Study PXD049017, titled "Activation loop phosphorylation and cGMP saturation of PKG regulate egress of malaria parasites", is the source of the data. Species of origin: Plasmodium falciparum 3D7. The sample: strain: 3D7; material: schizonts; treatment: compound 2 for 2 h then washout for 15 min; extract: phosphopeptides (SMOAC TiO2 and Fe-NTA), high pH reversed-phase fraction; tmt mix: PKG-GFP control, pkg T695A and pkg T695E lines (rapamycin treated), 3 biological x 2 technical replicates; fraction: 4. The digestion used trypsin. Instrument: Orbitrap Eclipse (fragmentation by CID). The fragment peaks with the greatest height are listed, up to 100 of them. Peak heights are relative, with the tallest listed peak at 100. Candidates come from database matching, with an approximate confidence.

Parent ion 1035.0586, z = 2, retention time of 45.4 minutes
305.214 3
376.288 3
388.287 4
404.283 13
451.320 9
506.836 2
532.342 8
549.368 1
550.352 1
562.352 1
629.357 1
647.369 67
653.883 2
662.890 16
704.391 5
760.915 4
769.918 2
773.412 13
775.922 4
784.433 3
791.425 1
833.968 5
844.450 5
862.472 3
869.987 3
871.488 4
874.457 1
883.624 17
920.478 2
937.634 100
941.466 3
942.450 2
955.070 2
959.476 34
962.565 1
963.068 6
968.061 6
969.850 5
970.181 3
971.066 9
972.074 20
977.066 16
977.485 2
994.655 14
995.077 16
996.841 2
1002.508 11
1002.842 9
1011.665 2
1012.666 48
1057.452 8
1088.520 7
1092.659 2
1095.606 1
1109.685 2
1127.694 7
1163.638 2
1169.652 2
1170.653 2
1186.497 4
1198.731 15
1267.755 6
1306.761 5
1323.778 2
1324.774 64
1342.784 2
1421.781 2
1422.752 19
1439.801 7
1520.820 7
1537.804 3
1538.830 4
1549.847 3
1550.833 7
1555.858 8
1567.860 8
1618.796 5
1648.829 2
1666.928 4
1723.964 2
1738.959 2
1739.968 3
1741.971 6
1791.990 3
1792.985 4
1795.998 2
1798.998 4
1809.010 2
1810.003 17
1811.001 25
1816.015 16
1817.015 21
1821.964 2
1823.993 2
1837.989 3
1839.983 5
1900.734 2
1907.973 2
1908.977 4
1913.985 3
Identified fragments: 647.37 (b3); 1324.77 (y7-H3PO4); 1012.67 (y3); 959.48 (b7-H3PO4); 1422.75 (y7); 883.62 (y2); 662.89 (y7-H3PO4^2+); 1198.73 (y5); 994.66 (y3-H2O); 404.28 (b1); 773.41 (b5-H3PO4); 451.32 (y1); 1057.45 (b7); 1567.86 (y9-H3PO4); 532.34 (b2); 1127.69 (y4); 1088.52 (b8-H3PO4); 1520.82 (b9-H3PO4); 1439.80 (y8-H3PO4); 1267.76 (y6-H3PO4); 844.45 (b6-H3PO4); 704.39 (b4); 1618.80 (b9); 1186.50 (b8); 760.92 (b9-H3PO4^2+); 376.29 (a1); 305.21 (cleaved tag); 784.43 (y9-H3PO4^2+); 1109.69 (y4-H2O); 629.36 (b3-H2O); 562.35 (int. EK(tmtpro))
Suggested sequence: (tmtpro)-VQDGS(ph)ADEK(tmtpro)K(tmtpro)
Probability correct: 0.99
Next best: -
Formula: C67[13C]21H149N16[15N]6O31P
Calculated mass: 2068.1023 Da
Error: +0.2 ppm
Backbone bonds with an ion: 9 of 9
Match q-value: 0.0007
Protein match: Uncharacterized protein (PF3D7_1026000, Q8IJE1)
Taxon: Plasmodium falciparum
Observed mass: 2068.103 Da